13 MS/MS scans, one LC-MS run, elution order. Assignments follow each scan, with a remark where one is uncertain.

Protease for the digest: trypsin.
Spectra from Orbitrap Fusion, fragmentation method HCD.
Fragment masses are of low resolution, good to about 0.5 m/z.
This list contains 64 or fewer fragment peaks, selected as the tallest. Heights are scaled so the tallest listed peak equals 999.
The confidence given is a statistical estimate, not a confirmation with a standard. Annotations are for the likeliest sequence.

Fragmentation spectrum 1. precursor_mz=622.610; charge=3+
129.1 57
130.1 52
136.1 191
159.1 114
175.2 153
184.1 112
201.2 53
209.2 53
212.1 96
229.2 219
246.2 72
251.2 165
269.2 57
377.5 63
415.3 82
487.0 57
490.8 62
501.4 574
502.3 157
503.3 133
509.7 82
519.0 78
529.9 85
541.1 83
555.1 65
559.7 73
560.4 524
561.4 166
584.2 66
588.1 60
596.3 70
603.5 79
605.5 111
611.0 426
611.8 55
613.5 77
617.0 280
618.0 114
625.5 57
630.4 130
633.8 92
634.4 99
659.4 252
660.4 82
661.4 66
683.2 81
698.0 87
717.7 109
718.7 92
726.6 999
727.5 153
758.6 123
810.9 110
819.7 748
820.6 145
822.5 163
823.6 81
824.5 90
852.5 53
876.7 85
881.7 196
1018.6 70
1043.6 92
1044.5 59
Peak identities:
175.2 → y1
246.2 → y2
501.4 → y5
251.2 → y5(2+)
630.4 → y6
758.6 → y7
633.8 → y11(2+)
698.0 → y12(2+)
726.6 → y13(2+)
819.7 → y14(2+)
876.7 → y15(2+)
229.2 → b2
415.3 → b3
852.5 → b7
490.8 → b8(2+)
212.1 → b2-NH3
201.2 → a2
617.0 → prec-H2O(3+)
159.1 → imm W
502.3 → y5+i
Putative peptide: NNWGQTEQQQEPSAAR with a sodium ion in place of a proton (+21.982 Da); the site is not settled
Estimated confidence: 90%

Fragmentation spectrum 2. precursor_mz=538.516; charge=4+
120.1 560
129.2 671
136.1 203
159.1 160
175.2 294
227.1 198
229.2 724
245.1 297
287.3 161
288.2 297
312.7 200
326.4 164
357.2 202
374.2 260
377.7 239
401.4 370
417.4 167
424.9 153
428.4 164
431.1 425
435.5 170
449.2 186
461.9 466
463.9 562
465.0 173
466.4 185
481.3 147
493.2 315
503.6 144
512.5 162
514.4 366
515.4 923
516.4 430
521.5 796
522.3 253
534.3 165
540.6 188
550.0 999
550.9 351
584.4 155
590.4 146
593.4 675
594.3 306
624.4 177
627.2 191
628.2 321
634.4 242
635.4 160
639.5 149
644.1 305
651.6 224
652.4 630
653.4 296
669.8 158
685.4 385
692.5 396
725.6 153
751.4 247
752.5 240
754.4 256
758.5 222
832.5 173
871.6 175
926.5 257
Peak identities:
175.2 → y1
288.2 → y2
401.4 → y3
514.4 → y4
651.6 → y5
326.4 → y5(2+)
754.4 → y6
435.5 → y7(2+)
926.5 → y8
463.9 → y8(2+)
521.5 → y9(2+)
550.0 → y10(2+)
593.4 → y11(2+)
644.1 → y12(2+)
652.4 → b6
751.4 → b7
624.4 → a6
634.4 → y5-NH3 or b6-H2O
534.3 → prec-H2O(4+)
159.1 → imm W
653.4 → b6+i
Putative peptide: WGHSAIVNTSGN[+0.9840]GDCHIILR
Estimated confidence: 40%

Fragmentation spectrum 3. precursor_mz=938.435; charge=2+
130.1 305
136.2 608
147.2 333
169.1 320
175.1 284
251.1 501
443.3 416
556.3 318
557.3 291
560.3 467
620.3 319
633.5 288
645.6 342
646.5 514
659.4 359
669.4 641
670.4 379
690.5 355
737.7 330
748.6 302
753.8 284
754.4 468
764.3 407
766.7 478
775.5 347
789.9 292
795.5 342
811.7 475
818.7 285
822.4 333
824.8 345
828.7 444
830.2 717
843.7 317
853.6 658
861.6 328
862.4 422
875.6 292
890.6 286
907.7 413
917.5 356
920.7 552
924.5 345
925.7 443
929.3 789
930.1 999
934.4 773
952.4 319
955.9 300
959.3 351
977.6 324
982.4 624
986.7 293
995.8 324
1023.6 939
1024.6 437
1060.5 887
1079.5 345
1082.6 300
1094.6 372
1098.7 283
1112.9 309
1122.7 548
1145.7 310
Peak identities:
175.1 → y1
795.5 → y7
924.5 → y8
1023.6 → y9
1122.7 → y10
766.7 → y15(2+)
130.1 → b1
560.3 → b7
754.4 → b9
853.6 → b10
952.4 → b11
169.1 → b2-H2O
929.3 → prec-H2O(2+)
1024.6 → y9+i
Putative peptide: [+27.9949]-TGSAGGTGHVVEFCGEAIR
Estimated confidence: 25%
Could also be: T[+27.9949]GSAGGTGHVVEFCGEAIR 10%
These differ only in where the modification sits.

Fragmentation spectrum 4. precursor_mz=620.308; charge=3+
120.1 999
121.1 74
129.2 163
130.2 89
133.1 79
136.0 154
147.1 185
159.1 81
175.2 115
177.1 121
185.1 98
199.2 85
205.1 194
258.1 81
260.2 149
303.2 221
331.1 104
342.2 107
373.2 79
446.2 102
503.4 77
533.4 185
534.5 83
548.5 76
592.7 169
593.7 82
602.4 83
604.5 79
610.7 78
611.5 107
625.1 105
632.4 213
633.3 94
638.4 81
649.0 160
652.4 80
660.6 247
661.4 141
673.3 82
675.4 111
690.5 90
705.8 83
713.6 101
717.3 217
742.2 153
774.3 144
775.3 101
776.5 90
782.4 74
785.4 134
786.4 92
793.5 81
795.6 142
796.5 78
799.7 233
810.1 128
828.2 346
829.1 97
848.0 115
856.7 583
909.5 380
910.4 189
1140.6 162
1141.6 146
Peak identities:
147.1 → y1
260.2 → y2
675.4 → y6
649.0 → y12(2+)
713.6 → y13(2+)
742.2 → y14(2+)
799.7 → y15(2+)
828.2 → y16(2+)
205.1 → b2
129.2 → y1-H2O
373.2 → y3-H2O
177.1 → a2
592.7 → b12(2+) or y11(2+)
856.7 → y17(2+) or b17(2+)
120.1 → imm F
Putative peptide: FGGN[Deamidated]GELSGHNLGNLMLK
Estimated confidence: 85%
Could also be: FGGNGELSGHN[Deamidated]LGNLMLK 5%
These differ only in where the modification sits.
Cleavages seen: 8 of 17

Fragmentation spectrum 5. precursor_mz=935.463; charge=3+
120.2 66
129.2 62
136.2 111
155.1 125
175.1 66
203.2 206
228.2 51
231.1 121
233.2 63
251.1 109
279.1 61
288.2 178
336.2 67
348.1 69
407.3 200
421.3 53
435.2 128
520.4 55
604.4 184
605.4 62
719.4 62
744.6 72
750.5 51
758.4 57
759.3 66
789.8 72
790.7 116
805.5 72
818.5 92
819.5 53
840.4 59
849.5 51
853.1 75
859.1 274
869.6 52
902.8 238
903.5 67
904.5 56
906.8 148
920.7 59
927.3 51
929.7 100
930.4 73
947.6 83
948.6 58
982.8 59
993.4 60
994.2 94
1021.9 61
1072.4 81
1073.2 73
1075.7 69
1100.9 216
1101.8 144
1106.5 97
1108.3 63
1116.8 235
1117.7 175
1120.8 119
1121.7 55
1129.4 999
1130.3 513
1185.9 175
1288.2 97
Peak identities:
175.1 → y1
604.4 → y5
719.4 → y6
818.5 → y7
947.6 → y8
1075.7 → y9
1072.4 → y19(2+)
1129.4 → y21(2+)
1185.9 → y22(2+)
859.1 → y24(3+)
902.8 → y25(3+)
231.1 → b2
288.2 → b3
435.2 → b4
750.5 → b15(2+)
994.2 → b19(2+)
203.2 → a2
407.3 → a4
1100.9 → y20(2+) or b21(2+)
120.2 → imm F
819.5 → y7+i
948.6 → y8+i
Putative peptide: VMGFIGGTSDRPAPIS[Formyl]DKEVDAIMNR
Estimated confidence: 65%
Could also be: VMGFIGGTS[Formyl]DRPAPISDKEVDAIMNR 10%
These differ only in where the modification sits.

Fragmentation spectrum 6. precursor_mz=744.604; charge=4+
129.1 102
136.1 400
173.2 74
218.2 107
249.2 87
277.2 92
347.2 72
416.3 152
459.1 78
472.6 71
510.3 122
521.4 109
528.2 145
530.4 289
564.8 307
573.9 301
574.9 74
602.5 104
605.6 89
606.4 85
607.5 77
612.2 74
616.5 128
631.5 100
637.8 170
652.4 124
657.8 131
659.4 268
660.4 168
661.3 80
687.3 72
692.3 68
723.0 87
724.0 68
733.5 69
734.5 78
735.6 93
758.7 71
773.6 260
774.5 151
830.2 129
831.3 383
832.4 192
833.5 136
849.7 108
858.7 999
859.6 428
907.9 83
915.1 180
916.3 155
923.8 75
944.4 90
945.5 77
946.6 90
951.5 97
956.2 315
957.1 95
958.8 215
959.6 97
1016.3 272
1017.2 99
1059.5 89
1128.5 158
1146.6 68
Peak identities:
218.2 → y2
347.2 → y3
510.3 → y4
652.4 → y6
951.5 → y9
602.5 → y11(2+)
723.0 → y13(2+)
773.6 → y14(2+)
830.2 → y15(2+)
858.7 → y16(2+)
915.1 → y17(2+)
958.8 → y18(2+)
1016.3 → y19(2+)
734.5 → y21(3+)
528.2 → b4
659.4 → b5
831.3 → b7
416.3 → b7(2+)
944.4 → b8
1059.5 → b9
530.4 → b9(2+)
1146.6 → b10
573.9 → b10(2+)
849.7 → y16-H2O(2+)
277.2 → b2-NH3
1128.5 → b10-H2O
129.1 → a1 or y1-H2O
136.1 → imm Y
832.4 → b7+i
Putative peptide: RHCMMN[+0.9840]GLDSIGLTLQHDDAIAAYEAK with an M+1 precursor
Estimated confidence: 90%

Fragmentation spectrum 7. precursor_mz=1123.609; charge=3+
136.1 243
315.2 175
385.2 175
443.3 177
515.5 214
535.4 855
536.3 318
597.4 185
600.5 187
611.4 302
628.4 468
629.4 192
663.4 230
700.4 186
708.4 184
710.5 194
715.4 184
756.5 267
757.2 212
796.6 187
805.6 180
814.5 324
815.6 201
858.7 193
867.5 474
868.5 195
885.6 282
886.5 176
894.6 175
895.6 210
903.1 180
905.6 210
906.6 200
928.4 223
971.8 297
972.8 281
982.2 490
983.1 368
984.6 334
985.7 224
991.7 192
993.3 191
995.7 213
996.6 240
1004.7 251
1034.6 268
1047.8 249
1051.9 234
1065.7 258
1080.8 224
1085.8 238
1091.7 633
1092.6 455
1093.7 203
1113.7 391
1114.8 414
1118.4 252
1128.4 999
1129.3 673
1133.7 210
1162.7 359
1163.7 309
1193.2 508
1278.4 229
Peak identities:
535.4 → y5
663.4 → y6
905.6 → y8
1034.6 → y9
1091.7 → y10
1162.7 → y11
928.4 → y18(2+)
971.8 → y19(2+)
1128.4 → y22(2+)
628.4 → b6
715.4 → b7
814.5 → b8
885.6 → b9
443.3 → b9(2+)
984.6 → b10
1113.7 → b11
996.6 → b30(3+)
385.2 → b4-NH3
611.4 → b6-NH3
796.6 → b8-H2O
867.5 → b9-H2O
903.1 → b18-H2O(2+)
600.5 → a6
536.3 → y5+i
629.4 → b6+i
815.6 → b8+i
868.5 → b9-H2O+i
886.5 → b9+i
985.7 → b10+i
1092.6 → y10+i
1163.7 → y11+i
Putative peptide: GKTDLISVAVEPTDSPVIAQALAGEEIKPGPHK with an M+1 precursor
Estimated confidence: 65%
Could also be: GKTDLISVAVEPTDSPVIAQ[Deamidated]ALAGEEIKPGPHK 20%
The 1 Da shift has two readings: isotope or deamidation.

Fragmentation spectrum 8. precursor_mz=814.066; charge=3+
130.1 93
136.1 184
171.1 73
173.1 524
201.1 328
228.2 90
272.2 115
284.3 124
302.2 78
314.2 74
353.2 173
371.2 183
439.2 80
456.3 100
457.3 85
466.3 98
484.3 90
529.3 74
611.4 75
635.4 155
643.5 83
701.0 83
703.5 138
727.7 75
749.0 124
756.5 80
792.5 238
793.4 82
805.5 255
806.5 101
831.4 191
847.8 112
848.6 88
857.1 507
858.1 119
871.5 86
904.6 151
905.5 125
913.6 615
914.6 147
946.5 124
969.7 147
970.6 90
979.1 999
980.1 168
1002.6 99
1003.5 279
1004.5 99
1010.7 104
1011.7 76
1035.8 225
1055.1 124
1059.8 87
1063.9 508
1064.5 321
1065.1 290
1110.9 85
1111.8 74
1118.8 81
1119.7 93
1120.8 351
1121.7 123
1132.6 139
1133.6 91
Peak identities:
272.2 → y2
529.3 → y4
703.5 → y6
831.4 → y7
946.5 → y8
1003.5 → y9
1132.6 → y10
635.4 → y11(2+)
749.0 → y13(2+)
792.5 → y14(2+)
857.1 → y15(2+)
913.6 → y16(2+)
979.1 → y17(2+)
1035.8 → y18(2+)
1063.9 → y19(2+)
1120.8 → y20(2+)
201.1 → b2
314.2 → b3
371.2 → b4
484.3 → b5
805.5 → b15(2+)
353.2 → b4-H2O
466.3 → b5-H2O
173.1 → a2
1004.5 → y9+i
Putative peptide: SIIGLMIESNIHEGN[Deamidated]QSSEQPR
Estimated confidence: 98%
Cleavages seen: 16 of 21

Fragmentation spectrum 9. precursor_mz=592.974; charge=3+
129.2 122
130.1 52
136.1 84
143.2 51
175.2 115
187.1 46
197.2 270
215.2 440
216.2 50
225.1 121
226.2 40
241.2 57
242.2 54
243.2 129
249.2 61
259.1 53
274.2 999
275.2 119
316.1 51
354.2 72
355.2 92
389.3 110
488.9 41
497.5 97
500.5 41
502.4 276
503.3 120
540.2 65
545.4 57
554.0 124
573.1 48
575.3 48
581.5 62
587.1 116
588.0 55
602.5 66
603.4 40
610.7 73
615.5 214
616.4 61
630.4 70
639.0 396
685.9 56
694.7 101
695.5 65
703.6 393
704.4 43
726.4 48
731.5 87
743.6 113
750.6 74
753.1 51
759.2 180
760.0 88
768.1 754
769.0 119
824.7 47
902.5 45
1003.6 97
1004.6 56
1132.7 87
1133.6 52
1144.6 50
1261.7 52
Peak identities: nothing assigned
Putative peptide: not identified

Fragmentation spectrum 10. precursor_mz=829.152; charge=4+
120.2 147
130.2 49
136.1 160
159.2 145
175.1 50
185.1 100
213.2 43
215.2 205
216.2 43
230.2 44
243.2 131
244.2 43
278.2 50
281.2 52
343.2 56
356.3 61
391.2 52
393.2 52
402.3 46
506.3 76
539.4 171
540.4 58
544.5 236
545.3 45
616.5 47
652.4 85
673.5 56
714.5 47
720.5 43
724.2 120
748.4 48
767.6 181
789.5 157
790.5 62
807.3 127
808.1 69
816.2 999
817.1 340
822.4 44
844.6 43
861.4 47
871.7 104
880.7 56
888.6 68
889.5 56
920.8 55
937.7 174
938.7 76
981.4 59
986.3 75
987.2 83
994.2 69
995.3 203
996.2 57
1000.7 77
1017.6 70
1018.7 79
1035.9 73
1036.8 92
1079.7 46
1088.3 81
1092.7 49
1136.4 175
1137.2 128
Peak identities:
175.1 → y1
402.3 → y3
539.4 → y4
652.4 → y5
789.5 → y6
888.6 → y7
1017.6 → y8
673.5 → y11(2+)
724.2 → y12(2+)
767.6 → y13(2+)
816.2 → y14(2+)
544.5 → y14(3+)
880.7 → y15(2+)
937.7 → y16(2+)
995.3 → y17(2+)
1088.3 → y18(2+)
243.2 → b2
356.3 → b3
748.4 → b6
861.4 → b7
215.2 → a2
871.7 → y15-H2O(2+) or y7-NH3
136.1 → imm Y
159.2 → imm W
540.4 → y4+i
790.5 → y6+i
Putative peptide: EILYNDIYNWDNEPSTNTLEVHIHNLR with an M+1 precursor
Estimated confidence: 30%
Could also be: EILYNDIYNWDN[Deamidated]EPSTNTLEVHIHNLR 25%; EILYNDIYN[Deamidated]WDNEPSTNTLEVHIHNLR 20%; EILYNDIYNWDNEPSTN[Deamidated]TLEVHIHNLR 10%

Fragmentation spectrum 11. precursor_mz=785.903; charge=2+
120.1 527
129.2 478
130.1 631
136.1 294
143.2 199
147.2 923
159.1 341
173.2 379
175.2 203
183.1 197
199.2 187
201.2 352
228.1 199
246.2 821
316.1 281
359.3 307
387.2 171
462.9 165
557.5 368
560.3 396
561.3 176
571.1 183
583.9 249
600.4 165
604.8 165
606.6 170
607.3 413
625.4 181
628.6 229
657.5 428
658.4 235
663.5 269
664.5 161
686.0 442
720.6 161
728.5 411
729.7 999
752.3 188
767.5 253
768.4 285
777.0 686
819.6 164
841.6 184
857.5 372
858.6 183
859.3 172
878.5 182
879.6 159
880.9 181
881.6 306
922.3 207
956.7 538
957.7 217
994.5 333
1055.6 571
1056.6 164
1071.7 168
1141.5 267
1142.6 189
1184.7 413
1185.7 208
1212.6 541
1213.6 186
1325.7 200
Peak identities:
147.2 → y1
246.2 → y2
359.3 → y3
819.6 → y7
956.7 → y8
1055.6 → y9
1184.7 → y10
628.6 → y11(2+)
686.0 → y12(2+)
729.7 → y13(2+)
201.2 → b2
316.1 → b3
387.2 → b4
752.3 → b7
994.5 → b9
1141.5 → b10
1212.6 → b11
1325.7 → b12
129.2 → y1-H2O
130.1 → y1-NH3
228.1 → y2-H2O
583.9 → y10-H2O(2+)
720.6 → y13-H2O(2+)
183.1 → b2-H2O
173.2 → a2
777.0 → prec-H2O(2+)
120.1 → imm F
957.7 → y8+i
1056.6 → y9+i
1142.6 → b10+i
1185.7 → y10+i
1213.6 → b11+i
Putative peptide: LSDAEVDELFALVK with a sodium ion in place of a proton (+21.982 Da); the site is not settled
Estimated confidence: 90%

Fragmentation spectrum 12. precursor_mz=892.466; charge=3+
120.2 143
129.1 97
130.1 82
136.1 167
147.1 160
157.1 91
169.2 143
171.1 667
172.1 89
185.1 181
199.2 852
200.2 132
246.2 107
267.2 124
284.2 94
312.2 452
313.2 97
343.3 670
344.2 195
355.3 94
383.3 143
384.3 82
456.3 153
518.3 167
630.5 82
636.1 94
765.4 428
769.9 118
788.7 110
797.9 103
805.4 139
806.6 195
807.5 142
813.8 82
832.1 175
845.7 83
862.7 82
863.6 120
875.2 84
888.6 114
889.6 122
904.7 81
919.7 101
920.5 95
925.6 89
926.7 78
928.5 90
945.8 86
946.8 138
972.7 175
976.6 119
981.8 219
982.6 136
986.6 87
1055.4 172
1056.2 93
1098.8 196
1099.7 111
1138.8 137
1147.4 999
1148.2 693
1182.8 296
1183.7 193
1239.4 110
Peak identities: nothing assigned
Putative peptide: no confident match

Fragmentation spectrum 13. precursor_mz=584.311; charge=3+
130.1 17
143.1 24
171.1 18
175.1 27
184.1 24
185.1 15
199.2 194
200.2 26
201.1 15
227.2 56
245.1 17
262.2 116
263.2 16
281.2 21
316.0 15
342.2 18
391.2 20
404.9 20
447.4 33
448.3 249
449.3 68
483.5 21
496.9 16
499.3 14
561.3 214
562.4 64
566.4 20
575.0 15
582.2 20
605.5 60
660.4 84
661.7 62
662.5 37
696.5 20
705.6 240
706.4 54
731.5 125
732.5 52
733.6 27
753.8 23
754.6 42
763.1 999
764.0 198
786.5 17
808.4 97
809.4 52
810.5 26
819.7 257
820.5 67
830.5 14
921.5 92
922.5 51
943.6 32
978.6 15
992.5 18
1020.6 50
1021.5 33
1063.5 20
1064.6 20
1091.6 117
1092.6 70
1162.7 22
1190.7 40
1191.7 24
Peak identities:
175.1 → y1
262.2 → y2
391.2 → y3
448.3 → y4
561.3 → y5
281.2 → y5(2+)
660.4 → y6
731.5 → y7
943.6 → y9
605.5 → y11(2+)
705.6 → y13(2+)
763.1 → y14(2+)
819.7 → y15(2+)
227.2 → b2
808.4 → b7
921.5 → b8
1020.6 → b9
1091.6 → b10
1190.7 → b11
199.2 → a2
449.3 → y4+i
562.4 → y5+i
732.5 → y7+i
809.4 → b7+i
922.5 → b8+i
1021.5 → b9+i
1092.6 → b10+i
Putative peptide: LLDSLEDIVAVLGESR with a sodium ion in place of a proton (+21.982 Da); the site is not settled
Estimated confidence: 90%